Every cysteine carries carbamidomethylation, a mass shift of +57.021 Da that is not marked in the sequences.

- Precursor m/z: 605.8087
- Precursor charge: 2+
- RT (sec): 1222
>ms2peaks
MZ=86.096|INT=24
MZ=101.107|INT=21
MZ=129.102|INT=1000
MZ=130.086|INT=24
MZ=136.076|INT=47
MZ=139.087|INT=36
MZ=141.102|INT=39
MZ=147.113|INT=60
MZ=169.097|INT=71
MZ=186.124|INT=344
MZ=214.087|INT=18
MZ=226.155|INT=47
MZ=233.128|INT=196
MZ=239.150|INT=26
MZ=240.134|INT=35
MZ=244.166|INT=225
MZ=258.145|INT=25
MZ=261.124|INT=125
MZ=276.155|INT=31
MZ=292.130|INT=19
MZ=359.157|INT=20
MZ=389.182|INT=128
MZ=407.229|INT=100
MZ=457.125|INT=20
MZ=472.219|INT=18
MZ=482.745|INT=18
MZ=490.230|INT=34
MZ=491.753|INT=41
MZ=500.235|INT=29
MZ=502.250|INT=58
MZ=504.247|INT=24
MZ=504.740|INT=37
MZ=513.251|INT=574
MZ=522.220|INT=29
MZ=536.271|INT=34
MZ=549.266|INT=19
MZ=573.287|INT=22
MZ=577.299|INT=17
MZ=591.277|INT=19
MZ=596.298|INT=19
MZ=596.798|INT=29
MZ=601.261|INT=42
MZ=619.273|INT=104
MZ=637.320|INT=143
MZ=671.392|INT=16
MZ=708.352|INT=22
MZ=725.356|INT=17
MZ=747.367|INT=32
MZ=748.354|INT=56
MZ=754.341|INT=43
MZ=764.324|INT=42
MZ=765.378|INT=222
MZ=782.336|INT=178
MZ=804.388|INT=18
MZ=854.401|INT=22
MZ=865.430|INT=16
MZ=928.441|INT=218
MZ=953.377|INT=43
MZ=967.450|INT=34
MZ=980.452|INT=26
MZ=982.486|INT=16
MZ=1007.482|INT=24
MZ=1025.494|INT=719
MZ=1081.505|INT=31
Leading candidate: GKPYQTEYPK
Chance of being right: 0.99
Elemental formula: C56H83N13O17; Calculated monoisotopic mass: 1209.6030 Da; Precursor error: -0.1 ppm; Observed mass: 1209.603 Da; Residues whose order the peaks leave open: none
What each peak is:
147.113  y1
244.166  y2
407.229  y3
536.271  y4
637.320  y5
765.378  y6
928.441  y7
1025.494  y8
513.251  y8(2+)
577.299  y9(2+)
186.124  b2
804.388  b7
967.450  b8
129.102  y1-H2O
130.086  y1-NH3
226.155  y2-H2O
747.367  y6-H2O
748.354  y6-NH3
1007.482  y8-H2O
504.247  y8-H2O(2+)
504.740  y8-NH3(2+)
169.097  b2-NH3
596.798  p-H2O(2+)
233.128  int. PY-CO
261.124  int. PY
292.130  int. YQ
359.157  int. QTE
389.182  int. PYQ
490.230  int. PYQT
522.220  int. YQTE
619.273  int. PYQTE
782.336  int. PYQTEY
101.107  immonium K
136.076  immonium Y

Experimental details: Sample organism: Prevotella intermedia ATCC 25611 = DSM 20706. Recorded for this sample: strain: ATCC 25611. Protease used: trypsin. Acquired on Orbitrap Fusion Lumos.